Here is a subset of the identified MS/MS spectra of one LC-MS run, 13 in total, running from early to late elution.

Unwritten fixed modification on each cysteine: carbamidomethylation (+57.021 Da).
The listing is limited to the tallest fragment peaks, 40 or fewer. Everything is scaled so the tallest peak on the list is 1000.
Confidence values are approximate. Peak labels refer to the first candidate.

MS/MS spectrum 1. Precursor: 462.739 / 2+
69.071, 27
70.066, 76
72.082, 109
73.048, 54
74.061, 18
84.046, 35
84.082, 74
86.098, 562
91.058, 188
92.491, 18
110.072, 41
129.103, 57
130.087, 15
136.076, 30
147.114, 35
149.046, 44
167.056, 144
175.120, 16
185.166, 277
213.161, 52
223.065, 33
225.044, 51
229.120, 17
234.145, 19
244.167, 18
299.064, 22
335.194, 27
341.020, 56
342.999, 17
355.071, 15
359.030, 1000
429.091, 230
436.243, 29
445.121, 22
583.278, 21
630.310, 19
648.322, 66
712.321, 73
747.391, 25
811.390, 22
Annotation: y1 +K 147.114; y2 +S 234.145; y3 +T 335.194; y4 +T 436.243; y5 +M[Oxidation] 583.278; y6 +E 712.321; y7 +V 811.390; b2 +IV 213.161; y1-H2O 129.103; y1-NH3 130.087; y6-CH4SO 648.322; y7-CH4SO 747.391; a2 185.166; immonium V 72.082; immonium T 74.061; immonium E-H2O 84.046; immonium K-NH3 84.082; immonium L/I 86.098
Best hit: IVEM[Oxidation]TTSK
How sure: 0.99

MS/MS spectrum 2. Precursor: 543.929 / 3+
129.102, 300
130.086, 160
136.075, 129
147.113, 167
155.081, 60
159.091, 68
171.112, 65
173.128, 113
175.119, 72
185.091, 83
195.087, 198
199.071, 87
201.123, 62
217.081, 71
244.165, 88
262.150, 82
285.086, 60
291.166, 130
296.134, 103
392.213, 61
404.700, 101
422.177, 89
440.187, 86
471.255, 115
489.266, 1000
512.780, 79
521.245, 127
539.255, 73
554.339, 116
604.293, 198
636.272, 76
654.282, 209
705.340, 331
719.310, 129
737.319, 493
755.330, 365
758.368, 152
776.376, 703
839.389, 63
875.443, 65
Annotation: y1 +K 147.113; y3 +GS 291.166; y4 +T 392.213; y5 +P 489.266; y6 +D 604.293; y7 +T 705.340; y8 +A 776.376; y9 +V 875.443; b2 +GH 195.087; b3 +T 296.134; b5 +GS 440.187; b6 +V 539.255; b7 +D 654.282; b8 +T 755.330; y1-H2O 129.102; y1-NH3 130.086; y5-H2O 471.255; y8-H2O 758.368; b5-H2O 422.177; b6-H2O 521.245; b7-H2O 636.272; b8-H2O 737.319; int(VA) 171.112; int(TV-CO) 173.128; int(DT-H2O) 199.071; int(TV) 201.123; int(DT) 217.081
Best hit: GHTGSVDTVATDPTGSK
How sure: 0.99

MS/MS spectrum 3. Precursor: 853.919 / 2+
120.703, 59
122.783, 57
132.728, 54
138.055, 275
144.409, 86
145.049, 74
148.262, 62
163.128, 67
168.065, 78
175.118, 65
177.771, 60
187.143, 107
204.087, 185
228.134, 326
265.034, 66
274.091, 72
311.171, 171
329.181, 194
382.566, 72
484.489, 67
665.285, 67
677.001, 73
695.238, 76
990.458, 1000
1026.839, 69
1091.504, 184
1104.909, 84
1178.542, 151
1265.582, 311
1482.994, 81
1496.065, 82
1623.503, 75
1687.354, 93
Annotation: y1 +R 175.118; y10 990.458; y11 +T 1091.504; y12 +S 1178.542; y13 +S 1265.582; b2 +VQ 228.134; b3 +T 329.181; b3-H2O 311.171
Best hit: VQTLSSTPASNSNSASR
How sure: 0.90

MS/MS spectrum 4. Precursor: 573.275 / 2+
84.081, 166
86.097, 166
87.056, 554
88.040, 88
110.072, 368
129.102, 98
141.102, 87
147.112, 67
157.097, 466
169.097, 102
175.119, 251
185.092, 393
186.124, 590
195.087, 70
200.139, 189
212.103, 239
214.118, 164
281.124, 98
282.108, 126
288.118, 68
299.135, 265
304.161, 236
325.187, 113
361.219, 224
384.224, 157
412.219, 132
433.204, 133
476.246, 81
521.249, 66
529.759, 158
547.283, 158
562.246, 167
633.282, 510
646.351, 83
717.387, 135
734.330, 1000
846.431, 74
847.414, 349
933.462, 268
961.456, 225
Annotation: y1 +R 175.119; y2 +E 304.161; y3 +E 433.204; y4 +E 562.246; y5 +A 633.282; y6 +T 734.330; y7 +L 847.414; y8 +N 961.456; y9^2 +P 529.759; b2 +SP 185.092; b3 +N 299.135; b4 +L 412.219; y9-NH3^2 521.249; b3-H2O 281.124; b3-NH3 282.108; a2 157.097; a4 384.224; int(PN) 212.103; int(PNL) 325.187; immonium L/I 86.097; immonium N 87.056
Best hit: SPNLTAEEER
How sure: 0.99

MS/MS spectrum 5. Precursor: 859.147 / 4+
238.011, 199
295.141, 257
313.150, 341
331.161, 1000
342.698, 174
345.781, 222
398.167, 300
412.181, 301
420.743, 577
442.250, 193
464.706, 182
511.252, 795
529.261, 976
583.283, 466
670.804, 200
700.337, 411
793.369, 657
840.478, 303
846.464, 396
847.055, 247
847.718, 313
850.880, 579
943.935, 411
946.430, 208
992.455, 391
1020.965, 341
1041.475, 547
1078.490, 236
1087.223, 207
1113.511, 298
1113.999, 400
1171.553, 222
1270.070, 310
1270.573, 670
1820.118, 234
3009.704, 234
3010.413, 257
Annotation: y5^2 342.698; y7 +GV 840.478; y7^2 420.743; y13^2 700.337; y15^2 +GE 793.369; y16^2 +D 850.880; y18^2 +SV 943.935; y19^2 +P 992.455; y20^2 +G 1020.965; y22^2 +GQ 1113.511; y25^2 +PTD 1270.070; y25^3 847.055; b3 +SPQ 313.150; b3-H2O 295.141; int(QPGD) 398.167; int(PGDQGK) 583.283; y25^2 M+1 1270.573
Best hit: SPQPGDQGKPTDGQGPSVDGEGSGENDGVRPQQR
How sure: 0.90

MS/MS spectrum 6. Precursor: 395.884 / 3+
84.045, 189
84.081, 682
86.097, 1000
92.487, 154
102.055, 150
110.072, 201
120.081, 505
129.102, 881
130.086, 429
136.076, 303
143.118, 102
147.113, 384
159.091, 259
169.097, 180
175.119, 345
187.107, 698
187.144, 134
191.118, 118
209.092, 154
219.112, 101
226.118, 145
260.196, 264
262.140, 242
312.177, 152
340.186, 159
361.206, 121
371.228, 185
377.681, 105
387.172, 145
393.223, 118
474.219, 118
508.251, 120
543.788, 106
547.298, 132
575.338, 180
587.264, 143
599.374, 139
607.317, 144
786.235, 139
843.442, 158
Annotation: y1 +K 147.113; y2 +L 260.196; y5 +PLE 599.374; y7 +DE 843.442; y9^2 +DK 543.788; b5 587.264; y1-H2O 129.102; y1-NH3 130.086; y3-H2O 371.228; a2 187.107; int(EPL) 340.186; immonium E-H2O 84.045; immonium K-NH3 84.081; immonium L/I 86.097; immonium E 102.055
Best hit: VDKDEPLELK
How sure: 0.99

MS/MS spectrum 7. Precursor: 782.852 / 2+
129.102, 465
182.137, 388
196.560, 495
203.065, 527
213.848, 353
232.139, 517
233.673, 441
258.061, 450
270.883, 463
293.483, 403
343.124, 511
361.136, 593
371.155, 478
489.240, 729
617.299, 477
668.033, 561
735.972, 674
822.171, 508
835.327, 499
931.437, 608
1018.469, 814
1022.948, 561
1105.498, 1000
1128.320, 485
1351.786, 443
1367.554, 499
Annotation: y2 +GR 232.139; y5 +AGE 489.240; y6 +Q 617.299; y9 +GAW 931.437; y10 +S 1018.469; y11 +S 1105.498; b2 +SD 203.065; b4-H2O 371.155
Best hit: SDVSASSGAWQAGEGR
How sure: 0.90

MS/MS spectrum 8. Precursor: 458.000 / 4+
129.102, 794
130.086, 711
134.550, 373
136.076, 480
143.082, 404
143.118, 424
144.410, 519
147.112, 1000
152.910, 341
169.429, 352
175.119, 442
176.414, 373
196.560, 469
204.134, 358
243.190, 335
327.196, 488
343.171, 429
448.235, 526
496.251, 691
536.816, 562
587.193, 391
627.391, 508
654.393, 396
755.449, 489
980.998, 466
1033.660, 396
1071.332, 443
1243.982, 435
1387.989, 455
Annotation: y1 +K 147.112; y5 627.391; y6 +Q 755.449; y9^2 +GFI 536.816; b3 +RGE 343.171; y1-H2O 129.102; y1-NH3 130.086
Best hit: RGENSNVGFIQLNRPK
How sure: 0.90

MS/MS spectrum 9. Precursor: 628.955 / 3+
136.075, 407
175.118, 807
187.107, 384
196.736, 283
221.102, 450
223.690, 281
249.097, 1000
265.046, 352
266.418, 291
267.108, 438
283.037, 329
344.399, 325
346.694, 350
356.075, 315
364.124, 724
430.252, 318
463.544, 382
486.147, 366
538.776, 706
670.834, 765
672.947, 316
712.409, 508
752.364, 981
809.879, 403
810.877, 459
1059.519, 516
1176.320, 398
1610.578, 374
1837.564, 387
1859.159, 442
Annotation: y1 +R 175.118; y5^2 346.694; y9^2 538.776; y11^2 +YT 670.834; y12^2 +Y 752.364; y13^2 +D 809.879; b2 +EH 267.108; y9-NH3 1059.519; b2-H2O 249.097; b3-H2O 364.124; immonium Y 136.075
Best hit: EHDYYTPTGEFRVDR
How sure: 0.90

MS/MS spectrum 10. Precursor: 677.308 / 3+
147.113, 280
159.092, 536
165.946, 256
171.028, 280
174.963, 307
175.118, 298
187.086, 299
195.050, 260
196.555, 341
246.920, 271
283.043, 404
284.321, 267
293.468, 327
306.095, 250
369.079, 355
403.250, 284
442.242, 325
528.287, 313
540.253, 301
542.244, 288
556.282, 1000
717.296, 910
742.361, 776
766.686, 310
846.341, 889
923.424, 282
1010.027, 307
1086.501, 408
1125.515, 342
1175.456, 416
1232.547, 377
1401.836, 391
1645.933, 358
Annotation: y1 +K 147.113; y6 717.296; y7 +E 846.341; y10 +DDV 1175.456; b5 556.282; b6 +W 742.361; a5 528.287; immonium W 159.092
Best hit: GRDQVWLDDVECSGHEK
How sure: 0.90

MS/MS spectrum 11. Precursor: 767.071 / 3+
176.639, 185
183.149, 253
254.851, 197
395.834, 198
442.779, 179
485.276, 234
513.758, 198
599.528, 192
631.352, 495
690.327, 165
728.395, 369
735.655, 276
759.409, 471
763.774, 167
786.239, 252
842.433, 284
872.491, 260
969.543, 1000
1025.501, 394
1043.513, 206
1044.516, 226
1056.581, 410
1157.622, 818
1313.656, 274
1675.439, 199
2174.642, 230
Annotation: y5 631.352; y6 +Q 759.409; y7 +L 872.491; y8 +P 969.543; y8^2 485.276; y9 +S 1056.581; y10 +T 1157.622; b6 728.395; b7 +N 842.433; b9 +NS 1043.513; b9-H2O 1025.501; b9 M+1 1044.516
Best hit: LRETIDNNSVTSPLQSLQQR
How sure: 0.90

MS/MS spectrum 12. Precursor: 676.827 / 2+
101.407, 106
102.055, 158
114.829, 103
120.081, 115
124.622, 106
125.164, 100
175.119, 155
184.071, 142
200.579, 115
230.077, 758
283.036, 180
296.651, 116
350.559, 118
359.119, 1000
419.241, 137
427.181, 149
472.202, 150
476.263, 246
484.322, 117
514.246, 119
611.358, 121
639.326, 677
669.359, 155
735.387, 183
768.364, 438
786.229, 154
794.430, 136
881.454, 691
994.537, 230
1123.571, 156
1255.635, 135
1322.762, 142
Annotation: y1 +R 175.119; y3 +PF 419.241; y4 +G 476.263; y5 +Y 639.326; y6 +E 768.364; y7 +I 881.454; y8 +I 994.537; y9 +E 1123.571; b2 +ND 230.077; b3 +E 359.119; b4 +I 472.202; immonium E 102.055; immonium F 120.081
Best hit: NDEIIEYGPFR
How sure: 0.99

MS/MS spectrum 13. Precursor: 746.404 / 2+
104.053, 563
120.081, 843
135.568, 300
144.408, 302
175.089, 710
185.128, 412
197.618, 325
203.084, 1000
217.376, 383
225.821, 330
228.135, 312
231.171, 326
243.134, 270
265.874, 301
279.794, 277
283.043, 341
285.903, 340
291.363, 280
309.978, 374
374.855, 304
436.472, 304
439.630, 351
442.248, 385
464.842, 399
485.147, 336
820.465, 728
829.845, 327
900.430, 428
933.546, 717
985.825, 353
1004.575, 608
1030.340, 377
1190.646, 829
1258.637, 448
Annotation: y7 820.465; y8 +L 933.546; y9 +A 1004.575; y11 +GE 1190.646; b2 +MA 203.084; a2 175.089; int(AL) 185.128; int(NL) 228.135; immonium M 104.053; immonium F 120.081
Best hit: MAVGEALTNLVFAR
How sure: 0.90

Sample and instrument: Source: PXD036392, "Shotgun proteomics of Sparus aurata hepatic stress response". organism=Sparus aurata. The sample: material: liver; trial: overcrowding; time: 54 days. Digested with trypsin. These spectra were measured on Q Exactive.